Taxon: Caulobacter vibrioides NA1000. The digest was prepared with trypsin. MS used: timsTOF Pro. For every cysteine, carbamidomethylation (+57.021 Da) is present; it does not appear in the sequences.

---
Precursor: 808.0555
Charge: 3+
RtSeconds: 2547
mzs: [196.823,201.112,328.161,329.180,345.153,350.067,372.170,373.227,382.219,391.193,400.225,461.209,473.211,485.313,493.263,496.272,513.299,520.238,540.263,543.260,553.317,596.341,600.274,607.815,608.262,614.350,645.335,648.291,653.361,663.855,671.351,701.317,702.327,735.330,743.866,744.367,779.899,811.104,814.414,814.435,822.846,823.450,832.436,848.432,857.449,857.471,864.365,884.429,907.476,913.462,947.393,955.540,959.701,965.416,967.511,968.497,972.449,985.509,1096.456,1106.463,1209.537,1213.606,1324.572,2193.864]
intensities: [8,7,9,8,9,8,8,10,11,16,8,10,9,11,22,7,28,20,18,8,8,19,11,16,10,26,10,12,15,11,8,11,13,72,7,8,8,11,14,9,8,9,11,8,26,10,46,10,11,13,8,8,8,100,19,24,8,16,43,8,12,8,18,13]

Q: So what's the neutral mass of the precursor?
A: Evaluating 3 × (m/z − 1.00728) gives 2421.145 Da.

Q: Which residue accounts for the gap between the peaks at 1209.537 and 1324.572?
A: A gap of 115.035 fits aspartate (D), residue mass 115.027.

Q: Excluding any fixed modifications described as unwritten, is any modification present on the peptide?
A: None to report.

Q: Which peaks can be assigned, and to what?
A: 391.193 (y3+ +SER) | 520.238 (y4+ +E) | 648.291 (y5+ +Q) | 735.330 (y6+ +S) | 864.365 (y7+ +E) | 965.416 (y8+ +T) | 1096.456 (y9+ +M) | 1209.537 (y10+ +I) | 1324.572 (y11+ +D) | 400.225 (b4+) | 513.299 (b5+ +L) | 614.350 (b6+ +T) | 857.449 (b8+ +GW) | 985.509 (b9+ +Q) | 1213.606 (b11+ +ID) | 947.393 (y8-H2O+) | 496.272 (b5-NH3+) | 596.341 (b6-H2O+) | 653.361 (b7-H2O+) | 967.511 (b9-H2O+) | 968.497 (b9-NH3+) | 329.180 (internal SQL) | 345.153 (internal TGW) | 461.209 (internal DIMT) | 473.211 (internal TGWQ)

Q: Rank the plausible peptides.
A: LASQLTGWQIDIMTESQESER
P(correct): 99%

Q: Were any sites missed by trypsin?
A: None.

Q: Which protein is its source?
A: Transcription termination/antitermination protein NusA (nusA, A0A0H3C3M7), residues 336 to 356.

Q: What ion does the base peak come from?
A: The peak at m/z 965.416 is y8+: the last 8 residues (TESQESER), charge 1+.